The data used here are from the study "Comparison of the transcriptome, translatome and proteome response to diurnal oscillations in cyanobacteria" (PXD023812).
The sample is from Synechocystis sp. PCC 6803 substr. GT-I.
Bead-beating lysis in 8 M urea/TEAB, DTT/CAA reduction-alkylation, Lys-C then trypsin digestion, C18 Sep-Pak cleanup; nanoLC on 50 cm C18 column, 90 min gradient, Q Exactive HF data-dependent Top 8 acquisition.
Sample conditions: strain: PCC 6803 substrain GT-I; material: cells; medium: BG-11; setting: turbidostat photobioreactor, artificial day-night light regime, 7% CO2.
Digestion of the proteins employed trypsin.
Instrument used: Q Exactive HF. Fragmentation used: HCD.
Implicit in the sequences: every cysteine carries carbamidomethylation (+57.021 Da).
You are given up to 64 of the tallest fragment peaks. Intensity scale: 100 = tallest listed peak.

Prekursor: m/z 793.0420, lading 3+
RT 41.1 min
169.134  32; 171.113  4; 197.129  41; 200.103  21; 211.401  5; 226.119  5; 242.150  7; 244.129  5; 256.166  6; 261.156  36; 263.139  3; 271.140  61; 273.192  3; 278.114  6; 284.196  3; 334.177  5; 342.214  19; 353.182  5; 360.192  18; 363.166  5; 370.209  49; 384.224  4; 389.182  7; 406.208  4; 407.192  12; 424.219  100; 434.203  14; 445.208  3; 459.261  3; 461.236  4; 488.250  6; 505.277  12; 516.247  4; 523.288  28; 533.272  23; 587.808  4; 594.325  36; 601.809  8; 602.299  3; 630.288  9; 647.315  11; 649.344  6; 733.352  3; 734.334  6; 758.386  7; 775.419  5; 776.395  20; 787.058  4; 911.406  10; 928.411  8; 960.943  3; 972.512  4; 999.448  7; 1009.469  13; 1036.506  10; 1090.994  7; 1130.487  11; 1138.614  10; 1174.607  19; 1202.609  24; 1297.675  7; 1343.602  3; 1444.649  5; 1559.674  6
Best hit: PVYPVYVDTNVMAGHTGDANEK (very likely)
Mods: none | Formula: C104H157N27O35S | Precursor mass error: -0.6 ppm | Share of listed intensity explained: 21% | Organism: Synechocystis sp. | Precursor neutral mass: 2376.104 Da | Cleavage: one end was not made by the enzyme
Identified fragments: 169.13: a2, 197.13: b2, 360.19: b3, 459.26: internal VYPV, 461.24: y4, 734.33: y7, 911.41: y17 2+, 928.41: y9, 960.94: y18 2+, 999.45: y10, 1009.47: y19 2+, 1090.99: y20 2+, 1130.49: y11, 1343.60: y13, 1444.65: y14, 1559.67: y15